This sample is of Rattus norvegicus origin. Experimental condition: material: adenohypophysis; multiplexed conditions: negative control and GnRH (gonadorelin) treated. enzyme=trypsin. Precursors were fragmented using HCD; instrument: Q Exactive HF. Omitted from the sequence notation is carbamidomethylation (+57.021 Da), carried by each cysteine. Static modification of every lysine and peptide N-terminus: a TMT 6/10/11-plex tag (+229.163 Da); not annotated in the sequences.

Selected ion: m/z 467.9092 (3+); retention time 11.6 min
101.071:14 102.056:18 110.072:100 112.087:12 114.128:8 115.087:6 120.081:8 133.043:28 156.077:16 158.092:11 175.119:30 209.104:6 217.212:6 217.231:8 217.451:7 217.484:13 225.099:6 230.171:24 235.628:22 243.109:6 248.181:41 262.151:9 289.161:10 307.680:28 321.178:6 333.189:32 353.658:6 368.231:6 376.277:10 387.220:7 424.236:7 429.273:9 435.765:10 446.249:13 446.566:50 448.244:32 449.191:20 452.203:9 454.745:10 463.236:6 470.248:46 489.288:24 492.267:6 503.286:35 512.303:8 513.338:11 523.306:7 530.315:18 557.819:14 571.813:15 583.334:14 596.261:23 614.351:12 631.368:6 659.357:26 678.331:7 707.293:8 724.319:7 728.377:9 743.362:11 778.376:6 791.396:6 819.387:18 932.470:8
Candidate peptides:
1. AAGTECLHASR, very high
Explained intensity: 44%; Measured neutral mass: 1400.706 Da
Explained peaks: imm. E at 102.06; imm. H at 110.07; imm. R-NH3 at 112.09; imm. C(cam) at 133.04; y1-NH3 at 158.09; y1 at 175.12; whole tag at 230.17; y4++ at 235.63; y2 at 262.15; y3 at 333.19; y4 at 470.25; b4-H2O at 512.30; b4 at 530.32; y5 at 583.33; b5 at 659.36; y6 at 743.36; a6 at 791.40; b6 at 819.39; b7 at 932.47